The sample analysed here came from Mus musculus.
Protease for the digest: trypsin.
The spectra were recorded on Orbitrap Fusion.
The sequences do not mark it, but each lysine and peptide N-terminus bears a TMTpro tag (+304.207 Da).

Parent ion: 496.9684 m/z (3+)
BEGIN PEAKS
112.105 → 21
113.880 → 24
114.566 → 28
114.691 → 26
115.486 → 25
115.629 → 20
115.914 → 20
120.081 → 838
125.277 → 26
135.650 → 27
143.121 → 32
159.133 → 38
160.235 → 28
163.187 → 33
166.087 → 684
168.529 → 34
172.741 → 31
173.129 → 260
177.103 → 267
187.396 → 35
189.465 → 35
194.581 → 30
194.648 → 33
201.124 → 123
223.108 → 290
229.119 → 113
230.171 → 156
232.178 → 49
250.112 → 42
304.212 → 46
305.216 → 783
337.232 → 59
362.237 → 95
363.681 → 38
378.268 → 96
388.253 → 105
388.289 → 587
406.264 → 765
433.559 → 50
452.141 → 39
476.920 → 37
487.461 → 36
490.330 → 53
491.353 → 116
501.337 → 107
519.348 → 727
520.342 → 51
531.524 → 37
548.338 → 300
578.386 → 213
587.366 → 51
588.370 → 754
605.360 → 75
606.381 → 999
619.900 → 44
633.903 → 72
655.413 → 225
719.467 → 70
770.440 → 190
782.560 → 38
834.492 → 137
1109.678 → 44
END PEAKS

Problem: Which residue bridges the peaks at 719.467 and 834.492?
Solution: The gap equals 115.025 and corresponds to aspartate (D), which has a residue mass of 115.027.

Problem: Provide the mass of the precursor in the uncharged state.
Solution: From (m/z − 1.00728) × 3 we get 1487.883 Da.

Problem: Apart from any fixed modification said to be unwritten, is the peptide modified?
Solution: The answer is no.

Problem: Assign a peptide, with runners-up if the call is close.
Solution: {"TLSIDKGF": "99%"}

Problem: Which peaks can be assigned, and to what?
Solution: 120.081: immonium F, 166.087: y1, 173.129: internal LS-CO, 201.124: internal LS, 223.108: y2, 229.119: internal ID, 305.216: cleaved tag, 378.268: a1, 406.264: b1, 490.330: internal KG, 491.353: a2, 501.337: b2-H2O, 519.348: b2, 520.342: internal DK-CO, 548.338: internal DK, 578.386: a3, 588.370: b3-H2O, 605.360: internal DKG, 606.381: b3, 633.903: b6++, 655.413: y3, 719.467: b4, 770.440: y4, 834.492: b5

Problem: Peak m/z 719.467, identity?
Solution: The peak at m/z 719.467 is b4: the first 4 residues (TLSI), charge 1+.

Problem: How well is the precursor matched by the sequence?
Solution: Compared with the calculated m/z (496.9688), the error amounts to -0.7 ppm.

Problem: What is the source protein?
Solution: ATP-dependent 6-phosphofructokinase, liver type (Pfkl, P12382), residues 773 to 780.

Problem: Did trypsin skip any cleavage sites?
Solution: Yes, 1: after K6.